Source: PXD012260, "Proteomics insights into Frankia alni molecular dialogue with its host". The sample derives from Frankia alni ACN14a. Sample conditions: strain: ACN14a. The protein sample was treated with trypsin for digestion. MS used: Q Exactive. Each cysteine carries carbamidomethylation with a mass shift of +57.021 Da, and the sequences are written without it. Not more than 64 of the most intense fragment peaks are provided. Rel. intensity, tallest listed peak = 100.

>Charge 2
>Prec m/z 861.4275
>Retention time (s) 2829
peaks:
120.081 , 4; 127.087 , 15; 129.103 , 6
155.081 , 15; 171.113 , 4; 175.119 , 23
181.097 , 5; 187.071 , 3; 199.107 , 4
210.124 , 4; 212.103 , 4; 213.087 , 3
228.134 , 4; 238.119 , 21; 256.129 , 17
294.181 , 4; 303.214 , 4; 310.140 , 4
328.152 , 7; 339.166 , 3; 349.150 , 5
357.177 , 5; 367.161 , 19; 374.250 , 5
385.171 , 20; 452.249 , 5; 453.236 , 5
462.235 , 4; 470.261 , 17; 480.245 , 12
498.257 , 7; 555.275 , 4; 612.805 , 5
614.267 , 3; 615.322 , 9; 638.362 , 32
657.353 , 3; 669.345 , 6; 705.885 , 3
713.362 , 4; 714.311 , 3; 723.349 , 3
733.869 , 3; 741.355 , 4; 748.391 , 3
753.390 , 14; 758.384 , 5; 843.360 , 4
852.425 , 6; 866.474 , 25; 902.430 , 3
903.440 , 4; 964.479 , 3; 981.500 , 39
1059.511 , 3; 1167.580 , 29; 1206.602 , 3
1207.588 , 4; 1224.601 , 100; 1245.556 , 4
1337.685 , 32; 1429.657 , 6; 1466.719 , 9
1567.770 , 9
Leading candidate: GPTELGWDLDTYAKR
Conf.: very high, 99%
PTMs: none; Chemical formula: C77H116N20O25; Precursor mass error: -0.9 ppm; Bonds covered: 12 of 14; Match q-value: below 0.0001; Organism: Frankia alni; Order not fixed by the main ion series: G1-P2, T11-Y12
Fragment ions:
a_2: 127.087
b_2: 155.081
internal LG: 171.113
y_1: 175.119
internal PT-H2O: 181.097
internal PT: 199.107
a_3: 228.134
b_3-H2O: 238.119
b_3: 256.129
y_2: 303.214
internal PTE-H2O: 310.140
internal PTE: 328.152
a_4: 357.177
b_4-H2O: 367.161
y_3: 374.250
b_4: 385.171
a_5: 470.261
b_5-H2O: 480.245
b_5: 498.257
b_6: 555.275
y_10 2+: 612.805
y_5: 638.362
y_11 2+: 669.345
a_7: 713.362
b_7-H2O: 723.349
y_12 2+: 733.869
b_7: 741.355
y_6: 753.390
precursor-H2O 2+: 852.425
y_7: 866.474
y_8-NH3: 964.479
y_8: 981.500
y_9: 1167.580
y_10-H2O: 1206.602
y_10: 1224.601
y_11: 1337.685
y_12: 1466.719
y_13: 1567.770